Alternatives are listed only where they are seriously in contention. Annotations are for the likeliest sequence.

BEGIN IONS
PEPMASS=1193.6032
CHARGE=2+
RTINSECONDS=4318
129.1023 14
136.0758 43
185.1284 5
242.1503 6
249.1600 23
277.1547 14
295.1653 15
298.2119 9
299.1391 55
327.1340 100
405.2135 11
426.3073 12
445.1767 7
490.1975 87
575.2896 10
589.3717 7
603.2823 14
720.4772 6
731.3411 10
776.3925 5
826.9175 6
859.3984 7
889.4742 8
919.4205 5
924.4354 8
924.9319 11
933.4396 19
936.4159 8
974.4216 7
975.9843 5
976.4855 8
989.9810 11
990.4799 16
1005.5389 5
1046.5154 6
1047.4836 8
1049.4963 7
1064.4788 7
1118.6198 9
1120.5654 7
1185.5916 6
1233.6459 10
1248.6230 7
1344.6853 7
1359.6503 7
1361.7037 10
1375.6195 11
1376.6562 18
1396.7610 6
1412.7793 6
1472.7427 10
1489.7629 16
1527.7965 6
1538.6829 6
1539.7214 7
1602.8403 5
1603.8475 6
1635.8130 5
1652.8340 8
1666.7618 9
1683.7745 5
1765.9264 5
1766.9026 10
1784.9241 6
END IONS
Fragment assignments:
136.0758  immonium Y
185.1284  internal AL
242.1503  internal IQ
277.1547  y2-H2O
295.1653  y2
298.2119  internal ALL
299.1391  a2
327.1340  b2
405.2135  internal YIQ
426.3073  internal KALL
490.1975  b3
575.2896  a4
603.2823  b4
731.3411  b5
859.3984  b6
924.4354  b15-H2O++
924.9319  b15-NH3++
933.4396  b15++
974.4216  b7
989.9810  b16++
990.4799  b16++ 13C
1046.5154  b17++
1375.6195  b11
1412.7793  y12
1527.7965  y13
1538.6829  b12
1765.9264  y15-H2O
1766.9026  y15-NH3
Proposed peptide: YYYIQQDTKGDYQKALLYL
Match confidence: secure, 99%
PTMs: none
Elemental formula: C113H164N24O33
Error: +1.1 ppm
Backbone bonds with an ion: 11 of 18
Precursor neutral mass: 2385.192 Da

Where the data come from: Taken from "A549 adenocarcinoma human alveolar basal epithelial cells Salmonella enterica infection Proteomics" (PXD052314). The study covers Escherichia coli and Homo sapiens. Conditions of this sample: strain: A549; material: cells. Enzyme field: none; sample not digested. The instrument in this experiment was Orbitrap Exploris 480; ions were fragmented by HCD.